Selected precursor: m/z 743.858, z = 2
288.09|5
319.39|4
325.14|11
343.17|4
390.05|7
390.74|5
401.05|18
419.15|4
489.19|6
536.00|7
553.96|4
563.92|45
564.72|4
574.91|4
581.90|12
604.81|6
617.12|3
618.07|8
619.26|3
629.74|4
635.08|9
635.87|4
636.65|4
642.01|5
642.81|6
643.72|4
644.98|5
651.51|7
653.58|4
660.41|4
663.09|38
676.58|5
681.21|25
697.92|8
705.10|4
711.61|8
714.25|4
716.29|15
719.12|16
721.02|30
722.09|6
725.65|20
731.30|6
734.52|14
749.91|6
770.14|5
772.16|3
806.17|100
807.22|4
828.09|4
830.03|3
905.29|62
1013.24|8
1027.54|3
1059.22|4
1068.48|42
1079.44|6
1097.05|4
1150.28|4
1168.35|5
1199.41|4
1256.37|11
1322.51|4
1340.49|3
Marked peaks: 288.09 (b3), 390.05 (y4), 401.05 (b4-H2O), 489.19 (y5), 553.96 (a5), 563.92 (b5-H2O), 564.72 (b5-H2O 13C), 581.90 (b5), 618.07 (y6), 619.26 (y6 13C), 663.09 (b6-H2O), 681.21 (b6), 719.12 (y7), 734.52 (p-H2O++), 806.17 (y8), 807.22 (y8 13C), 905.29 (y9), 1068.48 (y10), 1150.28 (b11-H2O), 1168.35 (b11), 1199.41 (y11), 1256.37 (y12), 1322.51 (b13-H2O)
Best hit: ETGMYVSTEVATAK
Confidence: 99%
Modifications: none
Elemental formula: C63H103N15O24S
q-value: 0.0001
Observed mass: 1485.701 Da
Stretches of unproven order: E1-T2, T12-K14

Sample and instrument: Proteolytic enzyme: trypsin. Precursors were fragmented using CID; instrument: Orbitrap Fusion Lumos. The fragment scans are low resolution (about ±0.5 m/z).